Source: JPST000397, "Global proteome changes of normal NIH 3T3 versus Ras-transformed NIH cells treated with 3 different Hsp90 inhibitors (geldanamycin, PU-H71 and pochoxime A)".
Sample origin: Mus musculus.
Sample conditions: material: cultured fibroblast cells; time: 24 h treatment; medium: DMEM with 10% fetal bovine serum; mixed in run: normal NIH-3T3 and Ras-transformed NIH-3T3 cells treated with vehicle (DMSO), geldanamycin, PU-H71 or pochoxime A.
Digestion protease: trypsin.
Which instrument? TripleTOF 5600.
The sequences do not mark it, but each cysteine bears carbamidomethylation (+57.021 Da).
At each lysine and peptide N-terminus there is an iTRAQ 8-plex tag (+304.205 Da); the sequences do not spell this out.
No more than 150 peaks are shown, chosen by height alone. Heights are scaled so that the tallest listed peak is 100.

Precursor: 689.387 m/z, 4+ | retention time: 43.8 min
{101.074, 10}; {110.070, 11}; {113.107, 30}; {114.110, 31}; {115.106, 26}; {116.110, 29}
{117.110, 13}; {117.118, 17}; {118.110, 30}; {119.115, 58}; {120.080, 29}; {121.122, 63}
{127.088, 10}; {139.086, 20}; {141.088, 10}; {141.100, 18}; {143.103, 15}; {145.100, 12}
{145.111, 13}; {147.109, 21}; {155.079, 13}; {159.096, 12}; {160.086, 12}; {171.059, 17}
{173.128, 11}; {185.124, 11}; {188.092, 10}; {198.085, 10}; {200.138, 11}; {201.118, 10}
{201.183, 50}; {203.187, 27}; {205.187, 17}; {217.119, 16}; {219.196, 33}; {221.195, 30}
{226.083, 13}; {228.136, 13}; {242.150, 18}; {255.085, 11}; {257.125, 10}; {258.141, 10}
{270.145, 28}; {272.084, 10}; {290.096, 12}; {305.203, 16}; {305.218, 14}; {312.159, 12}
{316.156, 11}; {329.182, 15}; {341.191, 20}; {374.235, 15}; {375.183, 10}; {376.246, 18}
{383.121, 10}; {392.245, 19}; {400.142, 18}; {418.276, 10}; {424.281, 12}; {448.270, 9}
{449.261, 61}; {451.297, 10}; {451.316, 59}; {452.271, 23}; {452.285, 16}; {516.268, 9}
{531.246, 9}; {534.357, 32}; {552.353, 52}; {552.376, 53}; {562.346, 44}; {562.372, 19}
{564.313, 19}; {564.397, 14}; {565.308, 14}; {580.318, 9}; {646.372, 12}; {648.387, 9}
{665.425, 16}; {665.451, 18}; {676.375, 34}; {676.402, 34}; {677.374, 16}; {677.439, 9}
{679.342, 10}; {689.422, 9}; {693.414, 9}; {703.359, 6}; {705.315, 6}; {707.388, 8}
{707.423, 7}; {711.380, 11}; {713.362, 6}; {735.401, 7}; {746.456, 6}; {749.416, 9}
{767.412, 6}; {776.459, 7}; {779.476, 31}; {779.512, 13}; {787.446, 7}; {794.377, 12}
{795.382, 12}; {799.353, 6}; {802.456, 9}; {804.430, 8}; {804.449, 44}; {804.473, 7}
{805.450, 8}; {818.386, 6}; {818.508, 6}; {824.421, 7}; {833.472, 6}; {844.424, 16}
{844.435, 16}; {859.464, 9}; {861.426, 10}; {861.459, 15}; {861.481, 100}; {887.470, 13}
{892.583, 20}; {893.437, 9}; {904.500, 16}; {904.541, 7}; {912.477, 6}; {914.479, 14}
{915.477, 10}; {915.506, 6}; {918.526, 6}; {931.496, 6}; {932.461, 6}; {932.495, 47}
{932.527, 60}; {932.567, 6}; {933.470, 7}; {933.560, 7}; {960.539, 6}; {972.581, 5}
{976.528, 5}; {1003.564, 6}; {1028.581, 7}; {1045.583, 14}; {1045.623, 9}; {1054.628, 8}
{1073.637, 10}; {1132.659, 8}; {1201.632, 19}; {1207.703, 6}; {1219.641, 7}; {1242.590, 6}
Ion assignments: 451.316 y1; 552.376 y2; 665.451 y3; 892.583 y5; 1207.703 y8; 392.245 b1; 449.261 b2; 562.346 b3; 676.402 b4; 804.449 b5; 861.481 b6; 932.495 b7; 1045.583 b8; 1219.641 b10; 844.435 b6-NH3; 1028.581 b8-NH3; 1201.632 b10-H2O; 534.357 a3; 776.459 a5; 833.472 a6; 242.150 internal GAI; 257.125 internal QGA; 290.096 internal SSD; 329.182 internal SLQ; 113.107 reporter; 114.110 reporter; 115.106 reporter; 116.110 reporter; 117.110 reporter; 117.118 reporter; 118.110 reporter; 119.115 reporter; 121.122 reporter; 805.450 b5 isotope
Candidate: SGLNQGAISSLQSSDILNLTK [near certain]
PTMs: only the fixed ones | Formula: C104[13C]14H204N32[15N]2O40 | Calculated monoisotopic mass: 2753.5384 Da | Bonds covered: 14 of 20 | From protein: E3 ubiquitin-protein ligase HECTD1 (Hectd1, Q69ZR2) | Residues: 1966-1986 | Neutral mass: 2753.519 Da | Order not fixed by the main ion series: L11-S13, S14-I16, L17-N18